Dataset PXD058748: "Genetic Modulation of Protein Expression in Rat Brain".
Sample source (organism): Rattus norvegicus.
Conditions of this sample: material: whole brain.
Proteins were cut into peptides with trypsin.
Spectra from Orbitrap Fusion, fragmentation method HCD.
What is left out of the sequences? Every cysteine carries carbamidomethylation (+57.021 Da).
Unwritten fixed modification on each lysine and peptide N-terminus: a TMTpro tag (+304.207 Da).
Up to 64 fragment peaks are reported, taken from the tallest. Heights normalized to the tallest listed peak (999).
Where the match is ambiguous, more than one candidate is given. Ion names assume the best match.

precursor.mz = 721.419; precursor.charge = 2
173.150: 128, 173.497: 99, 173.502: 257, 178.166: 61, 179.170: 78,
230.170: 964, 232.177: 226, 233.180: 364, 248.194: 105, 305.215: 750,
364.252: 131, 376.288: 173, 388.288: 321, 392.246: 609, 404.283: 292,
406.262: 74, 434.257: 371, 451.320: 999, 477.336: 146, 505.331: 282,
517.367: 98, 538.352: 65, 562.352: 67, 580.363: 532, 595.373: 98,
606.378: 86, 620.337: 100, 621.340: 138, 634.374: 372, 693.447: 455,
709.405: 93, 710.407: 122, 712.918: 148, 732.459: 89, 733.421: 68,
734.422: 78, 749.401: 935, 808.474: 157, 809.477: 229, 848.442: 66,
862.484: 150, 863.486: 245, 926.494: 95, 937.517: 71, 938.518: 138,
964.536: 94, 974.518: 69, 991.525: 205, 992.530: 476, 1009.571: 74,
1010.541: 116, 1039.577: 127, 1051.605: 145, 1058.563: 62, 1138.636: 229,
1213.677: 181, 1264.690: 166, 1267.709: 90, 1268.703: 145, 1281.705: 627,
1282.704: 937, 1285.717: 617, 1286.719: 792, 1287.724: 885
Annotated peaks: 451.320 y1, 580.363 y2, 693.447 y3, 808.474 y4, 937.517 y5, 392.246 b1, 505.331 b2, 634.374 b3, 749.401 b4, 862.484 b5, 991.525 b6, 562.352 y2-H2O, 364.252 a1, 477.336 a2, 606.378 a3, 305.215 intact tag
Suggested sequence: SLEDLEK
Probability correct: 0.50
Not ruled out: SIEDIEK (0.50)
These differ only by I and L, which have the same mass.